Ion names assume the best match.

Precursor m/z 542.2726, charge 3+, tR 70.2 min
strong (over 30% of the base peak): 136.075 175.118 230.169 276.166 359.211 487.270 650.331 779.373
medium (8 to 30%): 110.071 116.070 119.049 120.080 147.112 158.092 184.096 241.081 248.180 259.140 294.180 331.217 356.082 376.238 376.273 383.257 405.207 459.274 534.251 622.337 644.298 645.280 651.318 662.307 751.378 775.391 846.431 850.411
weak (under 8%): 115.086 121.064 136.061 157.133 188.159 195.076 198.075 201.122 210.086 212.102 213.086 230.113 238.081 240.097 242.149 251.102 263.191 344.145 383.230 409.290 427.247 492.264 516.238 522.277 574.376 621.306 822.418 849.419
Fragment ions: y1 = 175.118; y2 = 276.166; y3 = 405.207; y4 = 534.251; y5 = 662.307; y6 = 775.391; y7 = 846.431; b1 = 359.211; b2 = 487.270; b3 = 650.331; b4 = 779.373; b5 = 850.411; y1-NH3 = 158.092; y2-NH3 = 259.140; y4-H2O = 516.238; y5-H2O = 644.298; y5-NH3 = 645.280; a1 = 331.217; a2 = 459.274; a3 = 622.337; a4 = 751.378; a5 = 822.418; int LQ = 242.149; Imm-Y = 136.075; whole tag = 230.169
Best hit: [+229.1629]-EQYEALQEETR
P(correct): 0.99
Not ruled out: n/a
Calculated monoisotopic mass: 1623.7943 Da | Explained intensity: 68% | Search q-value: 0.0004 | Protein: Microtubule-actin cross-linking factor 1, isoforms 1/2/3/4/5 (MACF1, Q9UPN3) | Position in protein: 3708-3718 | Organism: Homo sapiens | Order not shown by the fragments: none

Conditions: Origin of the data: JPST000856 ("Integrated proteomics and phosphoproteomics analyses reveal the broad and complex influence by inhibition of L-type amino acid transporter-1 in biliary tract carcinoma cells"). The sample comes from Homo sapiens. Sample conditions: strain: KKU-100; material: biliary tract cancer cells; extract: whole proteome. Proteins were proteolysed with trypsin. Analysis was carried out on Q Exactive.